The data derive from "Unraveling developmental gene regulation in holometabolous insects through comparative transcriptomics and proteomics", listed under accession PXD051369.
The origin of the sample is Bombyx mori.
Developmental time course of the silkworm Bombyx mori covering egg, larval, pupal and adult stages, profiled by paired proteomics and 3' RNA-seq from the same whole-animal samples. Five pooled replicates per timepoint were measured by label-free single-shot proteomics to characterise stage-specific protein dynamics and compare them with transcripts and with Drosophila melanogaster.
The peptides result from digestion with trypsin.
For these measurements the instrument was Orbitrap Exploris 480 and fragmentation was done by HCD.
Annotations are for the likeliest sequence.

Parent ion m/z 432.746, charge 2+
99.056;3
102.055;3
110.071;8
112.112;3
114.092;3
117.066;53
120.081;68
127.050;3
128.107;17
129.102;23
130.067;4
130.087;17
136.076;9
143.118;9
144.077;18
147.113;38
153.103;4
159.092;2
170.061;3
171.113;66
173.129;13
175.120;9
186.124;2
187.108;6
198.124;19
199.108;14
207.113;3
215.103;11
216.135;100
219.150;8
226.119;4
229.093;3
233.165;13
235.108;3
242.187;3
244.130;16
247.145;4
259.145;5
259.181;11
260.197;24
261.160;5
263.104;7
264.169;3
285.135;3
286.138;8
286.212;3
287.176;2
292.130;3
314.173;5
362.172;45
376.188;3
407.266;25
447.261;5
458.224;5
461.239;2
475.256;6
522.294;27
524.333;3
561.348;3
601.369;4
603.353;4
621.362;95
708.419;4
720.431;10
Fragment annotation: y1 = 147.113; y2 = 260.197; y3 = 407.266; y4 = 522.294; y5 = 621.362; y6 = 720.431; b2 = 244.130; b4 = 458.224; y1-H2O = 129.102; y1-NH3 = 130.087; y2-H2O = 242.187; y5-H2O = 603.353; b2-H2O = 226.119; a1 = 117.066; a2 = 216.135; internal-VD-CO = 187.108; internal-VD = 215.103; internal-FL-CO = 233.165; internal-DF-CO = 235.108; internal-FL = 261.160; internal-DF = 263.104; internal-VVD = 314.173; internal-VDF = 362.172; internal-DFL = 376.188; internal-VVDF = 461.239; internal-VDFL = 475.256; F immonium = 120.081
Candidate sequences:
  (cam)-SVVDFLK	85%
  another sequence or form	15%
PTMs: carbamidomethylation on the N-terminus
Calculated mass: 863.4753 Da
Explained intensity: 68%
Cleavages seen: 6 of 6
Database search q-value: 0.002
Measured neutral mass: 863.477 Da